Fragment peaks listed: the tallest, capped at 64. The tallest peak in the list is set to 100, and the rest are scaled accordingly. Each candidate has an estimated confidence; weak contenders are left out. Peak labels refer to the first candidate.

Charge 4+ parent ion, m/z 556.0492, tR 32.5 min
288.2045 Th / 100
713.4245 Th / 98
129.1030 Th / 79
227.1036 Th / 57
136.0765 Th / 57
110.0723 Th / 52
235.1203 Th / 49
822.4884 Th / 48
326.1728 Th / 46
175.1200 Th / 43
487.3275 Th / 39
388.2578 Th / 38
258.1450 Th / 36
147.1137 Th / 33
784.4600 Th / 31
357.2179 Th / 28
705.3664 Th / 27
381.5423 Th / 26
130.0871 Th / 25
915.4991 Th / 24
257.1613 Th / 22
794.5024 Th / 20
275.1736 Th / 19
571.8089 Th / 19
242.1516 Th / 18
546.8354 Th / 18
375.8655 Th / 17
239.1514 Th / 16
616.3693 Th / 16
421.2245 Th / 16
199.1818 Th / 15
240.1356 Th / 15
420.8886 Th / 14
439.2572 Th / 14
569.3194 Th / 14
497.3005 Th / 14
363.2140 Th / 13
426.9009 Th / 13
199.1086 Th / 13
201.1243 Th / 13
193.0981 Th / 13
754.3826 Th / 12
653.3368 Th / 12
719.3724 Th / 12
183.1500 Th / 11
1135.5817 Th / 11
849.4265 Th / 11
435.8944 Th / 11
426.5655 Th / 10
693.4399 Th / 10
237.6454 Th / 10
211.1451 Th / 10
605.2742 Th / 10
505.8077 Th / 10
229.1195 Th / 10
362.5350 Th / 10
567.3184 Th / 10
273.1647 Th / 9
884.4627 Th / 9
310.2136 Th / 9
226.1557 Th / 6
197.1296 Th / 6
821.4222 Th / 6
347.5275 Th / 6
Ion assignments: 147.1137 (y(1) +K); 275.1736 (y(2) +Q); 388.2578 (y(3) +L); 487.3275 (y(4) +V); 616.3693 (y(5) +E); 713.4245 (y(6) +P); 357.2179 (y(6)++); 784.4600 (y(7) +A); 915.4991 (y(8) +M); 1135.5817 (y(10) +GY); 129.1030 (y(1)-H2O); 130.0871 (y(1)-NH3); 257.1613 (y(2)-H2O); 258.1450 (y(2)-NH3); 326.1728 (internal PEV); 363.2140 (internal KPH); 439.2572 (internal PEVL); 567.3184 (internal PEVLQ); 110.0723 (imm. H); 136.0765 (imm. Y)
Candidate: [Carbamyl]-KKPHASVGTHGYMAPEVLQK 90%
Mods: carbamylation on the N-terminus; Mass error: +9.1 ppm; Bonds covered: 9 of 19; Observed mass: 2220.168 Da

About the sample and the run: Taxonomy: Homo sapiens. Peptides were generated by digestion with trypsin. The method of fragmentation was HCD.